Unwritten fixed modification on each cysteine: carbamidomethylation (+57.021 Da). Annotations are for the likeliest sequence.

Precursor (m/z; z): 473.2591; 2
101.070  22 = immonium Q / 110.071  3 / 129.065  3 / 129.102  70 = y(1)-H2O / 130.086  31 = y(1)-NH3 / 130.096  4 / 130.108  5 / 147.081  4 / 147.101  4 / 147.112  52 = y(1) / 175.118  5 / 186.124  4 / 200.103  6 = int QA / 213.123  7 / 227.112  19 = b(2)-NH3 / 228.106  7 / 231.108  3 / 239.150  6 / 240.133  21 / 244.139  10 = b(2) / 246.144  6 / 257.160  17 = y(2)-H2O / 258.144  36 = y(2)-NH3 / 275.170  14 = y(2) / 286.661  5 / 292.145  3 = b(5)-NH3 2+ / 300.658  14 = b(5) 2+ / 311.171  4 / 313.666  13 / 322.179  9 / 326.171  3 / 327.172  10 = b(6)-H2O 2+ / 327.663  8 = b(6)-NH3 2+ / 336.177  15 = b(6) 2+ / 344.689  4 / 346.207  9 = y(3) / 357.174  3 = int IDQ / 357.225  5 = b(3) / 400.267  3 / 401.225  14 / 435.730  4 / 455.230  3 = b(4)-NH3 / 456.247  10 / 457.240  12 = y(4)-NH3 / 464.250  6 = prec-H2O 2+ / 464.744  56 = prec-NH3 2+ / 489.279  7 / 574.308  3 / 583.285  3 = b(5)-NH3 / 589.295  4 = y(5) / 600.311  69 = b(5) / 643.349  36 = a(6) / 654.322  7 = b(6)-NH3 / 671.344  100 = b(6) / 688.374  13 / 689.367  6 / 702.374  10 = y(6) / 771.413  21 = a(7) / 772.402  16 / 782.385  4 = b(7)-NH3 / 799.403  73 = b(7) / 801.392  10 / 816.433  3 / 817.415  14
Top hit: SRIDQAQK
Conf.: 0.98
Molecular formula: C38H68N14O14
Bond coverage: 5 of 7
Source protein: Troponin T, fast skeletal muscle (Tnnt3, Q9QZ47)
Position in protein: 247-254

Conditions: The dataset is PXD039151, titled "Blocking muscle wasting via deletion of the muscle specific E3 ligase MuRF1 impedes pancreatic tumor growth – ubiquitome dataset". Sample: Mus musculus. Tibialis anterior muscles pooled per group (3-6 mice), proteins extracted and trypsin digested, diGly (K-ε-GG) peptides enriched with the PTMScan Ubiquitin Remnant Motif kit, LC-MS/MS on Orbitrap Fusion Lumos. Conditions of this sample: material: tibialis anterior muscle (pooled); extract: diGly (K-ε-GG) ubiquitin remnant peptide enrichment. Protease: trypsin. Peptides were fragmented with HCD and the spectra were recorded on Orbitrap Fusion Lumos.